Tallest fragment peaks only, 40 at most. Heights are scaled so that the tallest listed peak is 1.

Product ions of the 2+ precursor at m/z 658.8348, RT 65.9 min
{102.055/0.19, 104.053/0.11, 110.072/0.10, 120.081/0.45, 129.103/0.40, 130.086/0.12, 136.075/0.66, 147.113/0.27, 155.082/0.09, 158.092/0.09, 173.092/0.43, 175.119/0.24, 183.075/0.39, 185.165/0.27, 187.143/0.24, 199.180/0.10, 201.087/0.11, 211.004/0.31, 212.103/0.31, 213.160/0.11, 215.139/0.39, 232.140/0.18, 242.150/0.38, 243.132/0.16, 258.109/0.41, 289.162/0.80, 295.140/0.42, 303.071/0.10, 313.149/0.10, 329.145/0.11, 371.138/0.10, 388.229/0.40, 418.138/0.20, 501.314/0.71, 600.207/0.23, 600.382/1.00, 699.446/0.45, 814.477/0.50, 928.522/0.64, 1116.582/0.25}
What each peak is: 175.119 is y1; 232.140 is y2; 289.162 is y3; 388.229 is y4; 501.314 is y5; 600.382 is y6; 699.446 is y7; 814.477 is y8; 928.522 is y9; 1116.582 is y11; 201.087 is b2; 258.109 is b3; 158.092 is y1-NH3; 183.075 is b2-H2O; 371.138 is b4-H2O; 600.207 is b6-H2O; 102.055 is a1; 173.092 is a2; 185.165 is VL-CO internal; 213.160 is VL internal; 329.145 is NDV internal; 418.138 is GMND internal; 104.053 is immonium M
Peptide call: EAGMNDVVLVGGR
Confidence: 99%
Competing matches: nothing close
Monoisotopic mass: 1315.6554 Da
Precursor error: -0.3 ppm
Matched intensity: 63%
Backbone bonds with an ion: 11 of 12
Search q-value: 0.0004
Precursor neutral mass: 1315.655 Da
Stretches of unproven order: E1-A2

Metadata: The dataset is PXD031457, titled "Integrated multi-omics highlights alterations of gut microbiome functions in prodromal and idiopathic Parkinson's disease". Multi-omics study (metagenomics, metatranscriptomics, metabolomics and metaproteomics) of fecal microbiomes from people with Parkinson's disease, people with idiopathic REM sleep behaviour disorder (a prodrome of Parkinson's disease) and healthy controls. These runs are label-free metaproteomics of stool samples, aimed at functional differences of the gut microbiome between the groups. Conditions of this sample: organism: human gut metagenome; material: feces. Proteins were digested with trypsin. The data come from Q Exactive HF.